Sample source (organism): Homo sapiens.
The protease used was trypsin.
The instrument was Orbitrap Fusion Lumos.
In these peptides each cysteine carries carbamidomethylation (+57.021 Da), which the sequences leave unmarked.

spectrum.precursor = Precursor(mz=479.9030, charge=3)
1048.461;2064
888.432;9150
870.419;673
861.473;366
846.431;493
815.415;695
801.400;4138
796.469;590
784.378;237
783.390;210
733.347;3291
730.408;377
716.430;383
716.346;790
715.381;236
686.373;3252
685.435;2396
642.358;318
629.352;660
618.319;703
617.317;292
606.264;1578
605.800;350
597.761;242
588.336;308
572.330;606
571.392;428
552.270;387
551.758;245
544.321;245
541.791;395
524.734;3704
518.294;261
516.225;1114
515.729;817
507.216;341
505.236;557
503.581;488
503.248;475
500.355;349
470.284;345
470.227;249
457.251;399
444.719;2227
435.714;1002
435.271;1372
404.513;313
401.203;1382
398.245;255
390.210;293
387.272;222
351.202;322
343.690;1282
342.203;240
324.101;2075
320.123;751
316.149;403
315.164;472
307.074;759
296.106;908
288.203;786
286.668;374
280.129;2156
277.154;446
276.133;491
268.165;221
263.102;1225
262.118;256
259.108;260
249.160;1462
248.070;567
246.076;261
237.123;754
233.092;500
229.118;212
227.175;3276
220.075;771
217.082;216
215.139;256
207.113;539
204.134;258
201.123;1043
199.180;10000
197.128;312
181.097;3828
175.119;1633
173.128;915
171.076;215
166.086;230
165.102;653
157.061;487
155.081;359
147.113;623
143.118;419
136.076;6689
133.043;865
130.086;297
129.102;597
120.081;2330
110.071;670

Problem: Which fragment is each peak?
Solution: 175.119 (y1), 288.203 (y2), 435.271 (y3), 572.330 (y4), 286.668 (y4 2+), 629.352 (y5), 686.373 (y6), 343.690 (y6 2+), 801.400 (y7), 401.203 (y7 2+), 888.432 (y8), 444.719 (y8 2+), 1048.461 (y9), 524.734 (y9 2+), 606.264 (y10 2+), 404.513 (y10 3+), 227.175 (b2), 784.378 (y7-NH3), 870.419 (y8-H2O), 435.714 (y8-H2O 2+), 515.729 (y9-H2O 2+), 516.225 (y9-NH3 2+), 199.180 (a2), 220.075 (int CS-CO), 248.070 (int CS), 249.160 (int LY-CO), 277.154 (int LY), 296.106 (int YC-CO), 324.101 (int YC), 110.071 (immonium H), 120.081 (immonium F), 133.043 (immonium C(cam)), 136.076 (immonium Y)

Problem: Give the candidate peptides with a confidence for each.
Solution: LLYCSN[+0.9840]GGHFLR
Estimated probability: 99%
Also possible: none close